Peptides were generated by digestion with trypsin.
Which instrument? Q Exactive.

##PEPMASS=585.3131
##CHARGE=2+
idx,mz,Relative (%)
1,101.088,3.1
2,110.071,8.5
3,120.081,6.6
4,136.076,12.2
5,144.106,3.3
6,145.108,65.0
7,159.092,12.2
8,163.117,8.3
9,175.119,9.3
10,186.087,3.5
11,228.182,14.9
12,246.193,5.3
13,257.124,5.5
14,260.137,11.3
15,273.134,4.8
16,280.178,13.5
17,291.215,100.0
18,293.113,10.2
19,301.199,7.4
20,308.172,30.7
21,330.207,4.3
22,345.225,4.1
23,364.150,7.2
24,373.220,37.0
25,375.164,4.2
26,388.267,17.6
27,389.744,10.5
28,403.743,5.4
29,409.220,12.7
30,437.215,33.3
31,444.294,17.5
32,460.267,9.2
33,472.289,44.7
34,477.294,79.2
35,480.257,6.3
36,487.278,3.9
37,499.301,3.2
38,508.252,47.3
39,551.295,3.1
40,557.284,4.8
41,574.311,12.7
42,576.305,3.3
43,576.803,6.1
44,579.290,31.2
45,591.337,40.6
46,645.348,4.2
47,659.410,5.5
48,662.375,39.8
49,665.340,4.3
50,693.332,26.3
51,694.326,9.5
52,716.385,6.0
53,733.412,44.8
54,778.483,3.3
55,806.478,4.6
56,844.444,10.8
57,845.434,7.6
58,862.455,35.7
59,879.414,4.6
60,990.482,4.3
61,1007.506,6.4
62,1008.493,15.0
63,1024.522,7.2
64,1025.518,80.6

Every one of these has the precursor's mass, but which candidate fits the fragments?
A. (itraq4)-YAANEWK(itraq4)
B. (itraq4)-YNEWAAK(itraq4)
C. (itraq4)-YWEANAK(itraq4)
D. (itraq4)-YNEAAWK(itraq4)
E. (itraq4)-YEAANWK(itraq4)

E, which is (itraq4)-YEAANWK(itraq4).

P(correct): 0.99
Annotation: {"136.08": "Imm-Y", "145.11": "cleaved tag", "159.09": "Imm-W", "186.09": "int. AN", "257.12": "int. AAN", "280.18": "a1", "291.22": "y1", "308.17": "b1", "409.22": "a2", "437.22": "b2", "460.27": "y2-NH3", "477.29": "y2", "480.26": "a3", "508.25": "b3", "551.30": "a4", "574.31": "y3-NH3", "576.31": "p-H2O^2+", "576.80": "p-NH3^2+", "579.29": "b4", "591.34": "y3", "645.35": "y4-NH3", "662.38": "y4", "665.34": "a5", "693.33": "b5", "716.39": "y5-NH3", "733.41": "y5", "844.44": "y6-H2O", "845.43": "y6-NH3", "862.46": "y6", "879.41": "b6"}